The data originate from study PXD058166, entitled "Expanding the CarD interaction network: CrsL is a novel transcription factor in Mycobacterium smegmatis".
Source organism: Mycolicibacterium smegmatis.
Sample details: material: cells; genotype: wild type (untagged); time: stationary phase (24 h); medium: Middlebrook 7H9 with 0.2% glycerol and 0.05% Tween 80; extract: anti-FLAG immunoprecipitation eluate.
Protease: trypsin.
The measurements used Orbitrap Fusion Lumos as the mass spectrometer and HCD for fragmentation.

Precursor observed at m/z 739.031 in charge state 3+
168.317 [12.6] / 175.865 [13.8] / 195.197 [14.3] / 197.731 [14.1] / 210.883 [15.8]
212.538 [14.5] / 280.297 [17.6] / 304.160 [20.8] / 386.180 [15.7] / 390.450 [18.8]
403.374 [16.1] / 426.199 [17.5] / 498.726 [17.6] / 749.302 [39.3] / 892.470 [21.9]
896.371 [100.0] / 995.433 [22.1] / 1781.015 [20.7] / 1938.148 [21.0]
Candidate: IPNWGPINLNTVFSDQDER, probability 90%
Modified residues: none | Molecular formula: C98H147N27O32 | Intensity explained: 47% | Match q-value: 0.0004 | Taxon: Mycolicibacterium smegmatis
Explained peaks: 304.16 y_2+ | 749.30 y_6+ | 892.47 b_8+ | 896.37 y_7+ | 995.43 y_8+